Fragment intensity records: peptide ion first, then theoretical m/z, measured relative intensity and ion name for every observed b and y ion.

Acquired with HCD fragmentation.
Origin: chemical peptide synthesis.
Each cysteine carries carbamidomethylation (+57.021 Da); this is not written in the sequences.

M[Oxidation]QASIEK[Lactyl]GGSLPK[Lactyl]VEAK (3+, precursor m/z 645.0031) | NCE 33
(147.113; 7) y1
(218.150; 8) y2
(276.101; 16) b2
(347.138; 19) b3
(347.193; 6) y3
(372.219; 24) y6²⁺
(428.761; 3) y7²⁺
(434.170; 9) b4
(438.710; 5) b7²⁺
(446.261; 11) y4
(467.221; 3) b8²⁺
(495.732; 1) b9²⁺
(539.248; 2) b10²⁺
(547.254; 5) b5
(629.356; 1) y11²⁺
(646.377; 5) y5
(676.297; 14) b6
(743.430; 100) y6
(856.514; 8) y7
(858.430; 4) b15²⁺
(876.413; 4) b7
(893.483; 1) y16²⁺
(933.435; 1) b8
(943.546; 6) y8
(990.456; 2) b9
(1000.567; 10) y9
(1057.589; 24) y10
(1077.488; 3) b10
(1190.572; 1) b11
(1257.705; 1) y11

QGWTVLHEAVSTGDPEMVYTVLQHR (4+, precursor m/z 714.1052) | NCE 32
(156.593; 5) y2²⁺
(175.119; 24) y1
(186.087; 7) b2
(312.178; 13) y2
(326.698; 20) y5²⁺
(372.167; 3) b3
(411.716; 6) b7²⁺
(440.236; 47) y3
(458.240; 13) y11³⁺
(458.754; 7) y7²⁺
(508.288; 21) y8²⁺
(553.320; 33) y4
(652.389; 47) y5
(741.355; 9) b14²⁺
(753.437; 67) y6
(772.880; 2) y13²⁺
(822.426; 16) b7
(823.404; 4) y14²⁺
(854.402; 4) b16²⁺
(866.920; 12) y15²⁺
(916.500; 100) y7
(951.468; 5) b8
(951.973; 8) y17²⁺
(1015.568; 23) y8
(1016.494; 9) y18²⁺
(1022.505; 4) b9
(1121.574; 1) b10
(1146.609; 22) y9
(1372.704; 5) y11
(1481.702; 4) b14

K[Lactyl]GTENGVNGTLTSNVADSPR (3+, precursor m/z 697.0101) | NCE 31
(175.119; 91) y1
(180.100; 6) b3²⁺
(258.145; 31) b2
(272.172; 77) y2
(273.138; 8) y5²⁺
(359.204; 69) y3
(379.688; 5) b7²⁺
(473.733; 11) y9²⁺
(474.231; 40) y4
(488.235; 23) b4
(530.275; 9) y10²⁺
(545.268; 100) y5
(572.286; 2) b11²⁺
(644.336; 40) y6
(659.299; 13) b6
(666.326; 47) b13²⁺
(666.331; 47) y13²⁺
(723.347; 8) b14²⁺
(744.376; 17) y15²⁺
(758.379; 28) y7
(845.411; 38) y8
(946.459; 63) y9
(1030.480; 9) b10
(1059.543; 5) y10
(1160.591; 5) y11
(1217.612; 1) y12

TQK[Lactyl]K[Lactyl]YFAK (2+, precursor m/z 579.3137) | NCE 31
(147.113; 100) y1
(218.150; 56) y2
(230.114; 48) b2
(364.703; 1) y5²⁺
(365.218; 19) y3
(430.230; 9) b3
(464.761; 1) y6²⁺
(506.261; 4) b7²⁺
(528.282; 25) y4
(528.790; 1) y7²⁺
(630.346; 6) b4
(728.398; 24) y5
(793.409; 3) b5
(928.514; 29) y6
(940.477; 1) b6
(1011.515; 1) b7

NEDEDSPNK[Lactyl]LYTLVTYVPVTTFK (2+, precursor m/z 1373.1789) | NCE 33
(147.113; 4) y1
(244.093; 9) b2
(294.181; 10) y2
(359.120; 4) b3
(395.229; 11) y3
(488.162; 3) b4
(496.277; 22) y4
(595.345; 3) y5
(603.189; 2) b5
(690.221; 4) b6
(692.398; 100) y6
(787.274; 1) b7
(791.466; 16) y7
(901.317; 1) b8
(954.529; 7) y8
(1055.577; 16) y9
(1101.433; 4) b9
(1154.646; 10) y10
(1214.517; 2) b10
(1267.730; 5) y11
(1368.777; 4) y12
(1531.841; 9) y13
(1644.925; 2) y14

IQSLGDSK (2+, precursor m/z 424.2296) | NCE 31
(147.113; 8) y1
(234.145; 47) y2
(242.150; 30) b2
(260.142; 2) y5²⁺
(303.658; 1) y6²⁺
(329.182; 7) b3
(349.172; 5) y3
(367.688; 2) y7²⁺
(406.193; 22) y4
(499.287; 1) b5
(519.277; 10) y5
(606.309; 100) y6
(614.314; 1) b6
(701.346; 1) b7
(734.368; 23) y7

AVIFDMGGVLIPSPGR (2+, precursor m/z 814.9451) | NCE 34
(171.113; 27) b2
(175.119; 20) y1
(232.140; 3) y2
(284.197; 15) b3
(329.193; 11) y3
(416.225; 4) y4
(513.278; 100) y5
(546.292; 5) b5
(626.362; 22) y6
(739.446; 26) y7
(791.376; 6) b8
(838.515; 6) y8
(890.444; 4) b9
(895.536; 15) y9
(952.557; 48) y10
(1083.598; 31) y11
(1198.625; 33) y12
(1345.693; 27) y13
(1458.777; 6) y14

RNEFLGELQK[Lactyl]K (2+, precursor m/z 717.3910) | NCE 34
(147.113; 42) y1
(347.229; 76) y2
(400.194; 13) b3
(475.287; 7) y3
(547.262; 10) b4
(588.372; 16) y4
(644.338; 5) b10²⁺
(660.346; 28) b5
(774.436; 8) y6
(846.410; 100) b7
(887.520; 17) y7
(959.495; 48) b8
(1087.553; 94) b9
(1287.669; 22) b10

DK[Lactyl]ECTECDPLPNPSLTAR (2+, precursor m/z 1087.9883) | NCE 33
(175.119; 26) y1
(316.150; 24) b2
(445.193; 20) b3
(644.373; 31) y6
(855.468; 74) y8
(1065.605; 100) y10
(1180.632; 13) y11

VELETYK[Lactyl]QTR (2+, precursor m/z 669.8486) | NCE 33
(175.119; 16) y1
(229.118; 83) b2
(276.167; 11) y2
(342.202; 11) b3
(384.206; 3) y5²⁺
(404.225; 18) y3
(434.730; 5) y6²⁺
(471.245; 2) b4
(555.793; 1) y8²⁺
(604.341; 30) y4
(767.405; 44) y5
(868.452; 100) y6
(997.495; 79) y7
(1110.579; 86) y8
(1239.622; 15) y9

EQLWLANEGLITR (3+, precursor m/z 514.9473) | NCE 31
(175.119; 100) y1
(258.108; 20) b2
(276.167; 26) y2
(344.703; 3) y6²⁺
(371.193; 32) b3
(389.251; 34) y3
(401.725; 1) y7²⁺
(437.243; 8) y8²⁺
(502.335; 14) y4
(557.272; 12) b4
(559.356; 54) y5
(670.356; 16) b5
(688.399; 41) y6
(741.393; 5) b6
(802.442; 26) y7
(873.479; 9) y8